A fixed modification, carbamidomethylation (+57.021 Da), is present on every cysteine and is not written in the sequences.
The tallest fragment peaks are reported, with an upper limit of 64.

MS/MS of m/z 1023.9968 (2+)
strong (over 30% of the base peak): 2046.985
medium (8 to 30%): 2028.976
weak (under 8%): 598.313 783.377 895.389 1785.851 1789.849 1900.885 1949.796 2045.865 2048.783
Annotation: y14 at 1789.849; b5 at 598.313; b14 at 1785.851; b15 at 1900.885; precursor at 2046.985
Likeliest peptide: EKPKDHDHIYFFLDDK (0.90)
Chemical formula: C95H135N23O28 | Theoretical neutral mass: 2045.9847 Da | Mass error: -2.8 ppm | Explained intensity: 82% | Cleavages seen: 4 of 15 | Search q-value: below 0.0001 | From protein: Hemopexin (hpxb, A0A674EBN8) | Protein positions: 111-126 | Precursor neutral mass: 2045.979 Da | Order not fixed by the main ion series: E1-K2, P3-D5, H6-D14

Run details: Proteins were cut into peptides with trypsin. Data acquired on timsTOF Pro.